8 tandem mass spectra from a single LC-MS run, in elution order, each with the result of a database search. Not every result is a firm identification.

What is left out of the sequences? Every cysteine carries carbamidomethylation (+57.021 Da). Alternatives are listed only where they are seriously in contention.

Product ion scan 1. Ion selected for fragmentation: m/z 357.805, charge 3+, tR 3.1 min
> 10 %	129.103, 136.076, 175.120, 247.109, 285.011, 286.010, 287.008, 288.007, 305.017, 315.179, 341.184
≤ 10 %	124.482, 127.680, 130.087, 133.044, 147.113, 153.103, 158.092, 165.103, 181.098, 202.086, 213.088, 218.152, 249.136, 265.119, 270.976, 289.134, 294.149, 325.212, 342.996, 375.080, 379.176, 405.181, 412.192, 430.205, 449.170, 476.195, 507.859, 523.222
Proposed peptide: KCCEDGM[Oxidation]R
Match confidence: 0.90
Chemical formula: C38H66N14O16S3 | Backbone bonds with an ion: 4 of 7 | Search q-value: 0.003 | Measured neutral mass: 1070.393 Da
Peaks accounted for:
175.120 y1
315.179 y3-CH4SO
289.134 b2
379.176 y3
133.044 imm(C(cam))
158.092 y1-NH3
430.205 y4-CH4SO
449.170 b3
476.195 y4-H2O

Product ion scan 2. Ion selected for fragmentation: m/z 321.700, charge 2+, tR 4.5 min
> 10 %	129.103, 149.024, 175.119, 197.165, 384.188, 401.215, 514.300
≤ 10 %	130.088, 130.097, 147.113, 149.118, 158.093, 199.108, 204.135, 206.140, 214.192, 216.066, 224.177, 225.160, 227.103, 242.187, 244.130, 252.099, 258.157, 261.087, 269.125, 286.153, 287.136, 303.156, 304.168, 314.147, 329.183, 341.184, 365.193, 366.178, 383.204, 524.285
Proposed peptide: KPAGAAK
Match confidence: 0.35
Measured neutral mass: 641.385 Da
Peaks accounted for:
129.103 y1-H2O
514.300 y6
147.113 y1
130.088 y1-NH3
329.183 y4-NH3

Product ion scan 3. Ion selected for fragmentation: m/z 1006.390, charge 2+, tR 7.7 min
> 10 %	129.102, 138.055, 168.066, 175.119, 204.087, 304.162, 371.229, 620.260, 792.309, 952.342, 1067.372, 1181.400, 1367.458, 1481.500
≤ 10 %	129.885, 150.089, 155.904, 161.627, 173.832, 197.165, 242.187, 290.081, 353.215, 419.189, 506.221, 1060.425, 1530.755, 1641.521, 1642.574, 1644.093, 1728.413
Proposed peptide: KLECNGENDCGDNSDER
Match confidence: 0.99
Chemical formula: C74H118N26O36S2 | Backbone bonds with an ion: 13 of 16 | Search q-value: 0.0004 | Protein's organism: Homo sapiens | Measured neutral mass: 2010.765 Da
Peaks accounted for:
304.162 y2
620.260 y5
952.342 y8
175.119 y1
1367.458 y12
1481.500 y13
1181.400 y10
1067.372 y9
792.309 y7
371.229 b3
290.081 internal EC
1641.521 y14
1060.425 b9
506.221 y4
419.189 y3
242.187 b2
353.215 b3-H2O

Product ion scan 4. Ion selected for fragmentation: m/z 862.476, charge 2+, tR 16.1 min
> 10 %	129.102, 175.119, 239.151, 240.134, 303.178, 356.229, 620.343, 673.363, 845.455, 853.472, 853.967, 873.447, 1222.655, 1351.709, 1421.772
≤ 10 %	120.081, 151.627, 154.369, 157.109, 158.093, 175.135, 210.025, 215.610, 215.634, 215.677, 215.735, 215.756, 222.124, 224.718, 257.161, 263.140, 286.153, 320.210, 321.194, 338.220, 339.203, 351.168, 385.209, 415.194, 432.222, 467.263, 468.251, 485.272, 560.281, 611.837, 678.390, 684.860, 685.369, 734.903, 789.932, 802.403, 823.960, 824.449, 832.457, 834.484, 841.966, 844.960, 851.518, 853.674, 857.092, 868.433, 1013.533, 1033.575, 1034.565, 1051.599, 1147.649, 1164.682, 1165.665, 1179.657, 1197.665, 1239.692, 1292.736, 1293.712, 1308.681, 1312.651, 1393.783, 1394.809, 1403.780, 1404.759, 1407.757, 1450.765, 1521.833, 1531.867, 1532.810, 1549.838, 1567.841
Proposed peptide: QKVEPLRAELQEGAR
Match confidence: 0.99
Chemical formula: C73H126N24O24 | Backbone bonds with an ion: 10 of 14 | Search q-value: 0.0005 | Protein's organism: Homo sapiens | Measured neutral mass: 1722.937 Da
Peaks accounted for:
853.967 p-NH3²⁺
853.472 p-H2O²⁺
303.178 y3
1222.655 y11-NH3
175.119 y1
620.343 y11²⁺
673.363 y6
1421.772 b12
239.151 b2-H2O
240.134 b2-NH3
873.447 y8
356.229 b3
1351.709 y12-NH3
1450.765 y13-NH3
1051.599 b9
1549.838 b14
339.203 b3-NH3
1404.759 b12-NH3
467.263 b4-H2O
1393.783 a12
468.251 b4-NH3
1521.833 a14
158.093 y1-NH3
338.220 b3-H2O
485.272 b4
802.403 y7
257.161 b2
1034.565 b9-NH3
432.222 y4
286.153 y3-NH3
1239.692 y11
1292.736 b11
789.932 y14-NH3²⁺
1147.649 b10-NH3
851.518 b7
1164.682 b10
560.281 y5
1532.810 b14-NH3
1403.780 b12-H2O
157.109 y1-H2O
834.484 b7-NH3
611.837 y11-NH3²⁺
1033.575 b9-H2O
684.860 y12²⁺
678.390 b6-NH3
415.194 y4-NH3

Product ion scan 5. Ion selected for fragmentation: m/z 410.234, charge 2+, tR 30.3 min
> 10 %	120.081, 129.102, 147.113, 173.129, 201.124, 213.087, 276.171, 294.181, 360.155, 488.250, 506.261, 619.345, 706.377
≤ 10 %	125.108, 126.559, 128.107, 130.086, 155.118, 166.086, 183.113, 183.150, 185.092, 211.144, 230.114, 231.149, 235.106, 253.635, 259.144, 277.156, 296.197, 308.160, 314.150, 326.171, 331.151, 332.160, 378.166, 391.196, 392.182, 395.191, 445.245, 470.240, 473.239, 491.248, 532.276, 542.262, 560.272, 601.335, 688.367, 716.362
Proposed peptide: LSLPDFK
Match confidence: 0.90
Chemical formula: C39H62N8O11 | Backbone bonds with an ion: 5 of 6 | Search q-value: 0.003 | Protein's organism: Homo sapiens | Measured neutral mass: 818.453 Da
Peaks accounted for:
294.181 y2
506.261 y4
213.087 internal PD
173.129 a2
706.377 y6
129.102 y1-H2O
360.155 internal PDF
201.124 b2
147.113 y1
619.345 y5
120.081 imm(F)
276.171 y2-H2O
488.250 y4-H2O
326.171 internal LPD
130.086 y1-NH3
183.113 b2-H2O
185.092 internal PD-CO
601.335 y5-H2O
296.197 b3-H2O
391.196 y3-H2O
183.150 internal LP-CO
473.239 internal LPDF
211.144 internal LP
253.635 y4²⁺
277.156 y2-NH3
688.367 y6-H2O
392.182 y3-NH3

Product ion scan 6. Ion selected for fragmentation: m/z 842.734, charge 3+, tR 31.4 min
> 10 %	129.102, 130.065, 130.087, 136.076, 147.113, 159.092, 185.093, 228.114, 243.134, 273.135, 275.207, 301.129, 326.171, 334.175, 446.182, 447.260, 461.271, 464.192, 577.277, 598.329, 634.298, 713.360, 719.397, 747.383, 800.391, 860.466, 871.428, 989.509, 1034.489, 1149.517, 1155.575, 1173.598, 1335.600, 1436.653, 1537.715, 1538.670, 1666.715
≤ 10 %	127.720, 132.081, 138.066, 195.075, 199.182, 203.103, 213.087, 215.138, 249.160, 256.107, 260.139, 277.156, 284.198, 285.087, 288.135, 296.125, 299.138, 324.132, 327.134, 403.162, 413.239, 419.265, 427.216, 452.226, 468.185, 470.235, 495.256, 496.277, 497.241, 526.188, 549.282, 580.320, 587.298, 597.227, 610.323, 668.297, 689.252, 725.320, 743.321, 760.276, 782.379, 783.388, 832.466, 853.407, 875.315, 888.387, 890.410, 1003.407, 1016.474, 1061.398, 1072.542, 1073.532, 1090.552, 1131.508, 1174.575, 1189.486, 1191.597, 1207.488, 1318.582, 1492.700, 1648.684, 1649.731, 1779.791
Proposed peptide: HYYIGIIETTWDYASDHGEKK
Match confidence: 0.99
Chemical formula: C116H164N28O36 | Backbone bonds with an ion: 18 of 20 | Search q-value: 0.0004 | Protein's organism: Homo sapiens | Measured neutral mass: 2525.180 Da
Peaks accounted for:
747.383 b6
301.129 b2
273.135 a2
1149.517 y10
159.092 imm(W)
598.329 y5
860.466 b7
1034.489 y9
871.428 y8
136.076 imm(Y)
446.182 b3-H2O
634.298 b5
1335.600 y11
800.391 y7
464.192 b3
989.509 b8
129.102 y1-H2O
461.271 y4
577.277 b4
243.134 internal IE
1436.653 y12
334.175 internal YIG
275.207 y2
713.360 y6
147.113 y1
1537.715 y13
130.087 y1-NH3
1173.598 b10-H2O
447.260 internal YIGI
185.093 internal TT-H2O
1666.715 y14
327.134 internal YY
1131.508 y10-H2O
249.160 internal YI-CO
284.198 internal IGI
1090.552 b9
277.156 internal YI
1072.542 b9-H2O
452.226 internal HGEK
580.320 y5-H2O
497.241 internal YYIG
299.138 internal YY-CO
1492.700 b12
1191.597 b10
1779.791 y15
832.466 a7
403.162 internal TWD
1016.474 y9-H2O
260.139 internal TW-CO
549.282 a4
324.132 internal HGE
203.103 internal TT
288.135 internal TW
587.298 b10-H2O²⁺
853.407 y8-H2O
427.216 y8-H2O²⁺
890.410 y15²⁺
215.138 internal IE-CO
495.256 b8²⁺
1318.582 y11-NH3
413.239 internal GIIE
1649.731 y14-NH3
782.379 y7-H2O
668.297 y11²⁺

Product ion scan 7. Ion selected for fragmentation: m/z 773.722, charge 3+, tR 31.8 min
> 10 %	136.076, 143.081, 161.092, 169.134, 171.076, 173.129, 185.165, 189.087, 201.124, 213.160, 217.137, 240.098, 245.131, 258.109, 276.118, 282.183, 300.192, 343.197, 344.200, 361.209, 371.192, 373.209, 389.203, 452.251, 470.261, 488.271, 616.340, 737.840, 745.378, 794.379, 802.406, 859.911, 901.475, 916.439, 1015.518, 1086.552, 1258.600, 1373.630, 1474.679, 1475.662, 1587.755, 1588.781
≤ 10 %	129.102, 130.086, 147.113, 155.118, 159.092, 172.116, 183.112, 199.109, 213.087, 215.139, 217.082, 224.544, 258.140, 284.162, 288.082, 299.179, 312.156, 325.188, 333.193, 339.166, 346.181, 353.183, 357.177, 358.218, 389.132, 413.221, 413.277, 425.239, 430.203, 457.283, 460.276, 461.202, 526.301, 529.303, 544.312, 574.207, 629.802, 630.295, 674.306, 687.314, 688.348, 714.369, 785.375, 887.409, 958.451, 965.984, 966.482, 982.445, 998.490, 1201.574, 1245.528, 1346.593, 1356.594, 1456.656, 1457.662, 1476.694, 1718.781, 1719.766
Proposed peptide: STSIVIMLTDGDANVGESRPEK
Match confidence: 0.99
Chemical formula: C96H163N27O37S | Backbone bonds with an ion: 19 of 21 | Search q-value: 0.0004 | Protein's organism: Homo sapiens | Measured neutral mass: 2318.144 Da
Peaks accounted for:
258.109 b3-H2O
802.406 y7
371.192 b4-H2O
217.137 internal IM-CO
245.131 internal IM
213.160 internal IV
1474.679 y14
1258.600 y12
171.076 b2-H2O
173.129 internal SI-CO
1086.552 y10
616.340 y5
201.124 internal SI
1373.630 y13
901.475 y8
1015.518 y9
300.192 internal SIV
189.087 b2
185.165 internal IV-CO
389.203 b4
373.209 y3
161.092 a2
344.200 internal VIM
1587.755 y15
276.118 b3
737.840 y14²⁺
470.261 b5-H2O
794.379 y15²⁺
361.209 a4
282.183 internal SIV-H2O
859.911 y16²⁺
488.271 b5
916.439 y17²⁺
745.378 y6
1201.574 y11
389.132 internal TDGD
215.139 internal LT
629.802 y12²⁺
147.113 y1
130.086 y1-NH3
460.276 a5
413.277 internal SIVI
217.082 internal TD
1457.662 y14-NH3
129.102 y1-H2O
687.314 y13²⁺
346.181 internal MLT
785.375 y7-NH3
998.490 y9-NH3
430.203 internal GESR
965.984 y18²⁺
258.140 y2-H2O
529.303 y4
1456.656 y14-H2O
1718.781 y16
457.283 internal IVIM
288.082 internal DGD
1356.594 y13-NH3
183.112 internal SI-H2O

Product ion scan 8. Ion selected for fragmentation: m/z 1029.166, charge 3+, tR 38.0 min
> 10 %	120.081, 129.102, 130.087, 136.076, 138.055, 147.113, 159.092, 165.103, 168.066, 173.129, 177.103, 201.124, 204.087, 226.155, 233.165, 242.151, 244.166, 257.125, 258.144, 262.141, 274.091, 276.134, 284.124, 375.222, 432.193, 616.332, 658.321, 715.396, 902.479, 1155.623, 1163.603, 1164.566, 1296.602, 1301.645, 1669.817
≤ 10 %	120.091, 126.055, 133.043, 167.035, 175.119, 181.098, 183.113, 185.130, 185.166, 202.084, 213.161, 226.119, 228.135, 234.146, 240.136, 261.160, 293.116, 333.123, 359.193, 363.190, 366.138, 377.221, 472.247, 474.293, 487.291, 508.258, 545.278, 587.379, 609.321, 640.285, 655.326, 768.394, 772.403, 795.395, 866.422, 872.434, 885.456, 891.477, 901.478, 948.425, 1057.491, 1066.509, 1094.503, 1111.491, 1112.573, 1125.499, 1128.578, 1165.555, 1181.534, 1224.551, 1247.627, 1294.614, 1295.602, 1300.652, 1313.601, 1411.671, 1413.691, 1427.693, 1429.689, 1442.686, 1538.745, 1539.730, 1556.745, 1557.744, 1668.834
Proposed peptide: FINDYGTHYITSGSM[Oxidation]GGIYEYILVIDK
Match confidence: 0.90
Chemical formula: C142H209N31O44S | Backbone bonds with an ion: 9 of 26 | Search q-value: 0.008 | Protein's organism: Homo sapiens | Measured neutral mass: 3084.476 Da
Peaks accounted for:
120.081 imm(F)
129.102 y1-H2O
136.076 imm(Y)
233.165 a2
147.113 y1
130.087 y1-NH3
1155.623 y9
262.141 y2
375.222 y3
261.160 b2
587.379 y5
359.193 internal ITSG
474.293 y4
1111.491 b9
872.434 y16-NH3²⁺
228.135 internal GGI
948.425 b8

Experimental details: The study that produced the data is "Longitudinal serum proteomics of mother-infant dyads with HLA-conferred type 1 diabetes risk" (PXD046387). Species sampled: Homo sapiens. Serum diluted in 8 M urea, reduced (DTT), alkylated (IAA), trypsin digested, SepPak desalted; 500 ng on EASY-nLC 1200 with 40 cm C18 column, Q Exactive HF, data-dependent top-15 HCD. Digestion was done with trypsin. MS2 spectra: HCD, acquired on Q Exactive HF.